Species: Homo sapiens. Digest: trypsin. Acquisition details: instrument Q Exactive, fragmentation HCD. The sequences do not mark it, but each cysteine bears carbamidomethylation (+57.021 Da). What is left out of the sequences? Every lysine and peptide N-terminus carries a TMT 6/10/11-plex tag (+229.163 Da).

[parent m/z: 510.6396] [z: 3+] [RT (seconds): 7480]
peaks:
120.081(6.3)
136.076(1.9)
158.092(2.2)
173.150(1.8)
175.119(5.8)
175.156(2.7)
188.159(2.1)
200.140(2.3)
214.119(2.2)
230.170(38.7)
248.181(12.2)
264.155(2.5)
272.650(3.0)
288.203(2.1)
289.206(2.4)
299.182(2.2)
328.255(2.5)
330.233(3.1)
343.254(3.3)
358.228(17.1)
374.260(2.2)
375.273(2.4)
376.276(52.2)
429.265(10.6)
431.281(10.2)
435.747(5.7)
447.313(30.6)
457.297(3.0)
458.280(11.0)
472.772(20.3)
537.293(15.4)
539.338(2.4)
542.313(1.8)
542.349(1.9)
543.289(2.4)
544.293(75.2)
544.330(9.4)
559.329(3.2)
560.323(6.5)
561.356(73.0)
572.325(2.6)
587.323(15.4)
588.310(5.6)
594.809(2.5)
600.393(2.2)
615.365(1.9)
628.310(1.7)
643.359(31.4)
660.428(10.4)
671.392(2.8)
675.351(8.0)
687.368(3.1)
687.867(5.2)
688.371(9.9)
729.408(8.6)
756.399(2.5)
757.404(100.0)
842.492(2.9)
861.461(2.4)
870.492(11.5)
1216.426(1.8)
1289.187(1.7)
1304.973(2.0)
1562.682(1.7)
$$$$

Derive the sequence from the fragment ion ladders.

The 3+ precursor at m/z 510.6396 corresponds to a neutral mass of 1528.897 Da.

y series, C-terminal residue first, counted from water plus a proton (19.018):
y1 376.276: +357.258 = K(+229.16)
y2 447.313: +71.037 = A
y3 561.356: +114.043 = N
y4 660.428: +99.072 = V
From the last y ion to the intact peptide (MH+): 869.48 = a gap, left open

Here is the b series, read from the N-terminus and starting from a proton (1.007):
b1 358.228: +357.221 = Q with the terminal +229.16
b2 429.265: +71.037 = A
b3 544.293: +115.028 = D
b4 643.359: +99.066 = V
b5 757.404: +114.045 = N
b6 870.492: +113.088 = L/I

The matching sequence is QADVNLVNAK, which has a calculated mass of 1528.898 Da. These steps cannot tell L from I.

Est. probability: 0.99
Interpreted peaks: 214.119 -> internal VN | 230.170 -> whole tag | 330.233 -> a1 | 358.228 -> b1 | 376.276 -> y1 | 429.265 -> b2 | 447.313 -> y2 | 544.293 -> b3 | 544.330 -> y3-NH3 | 561.356 -> y3 | 615.365 -> a4 | 643.359 -> b4 | 660.428 -> y4 | 729.408 -> a5 | 757.404 -> b5 | 842.492 -> a6 | 870.492 -> b6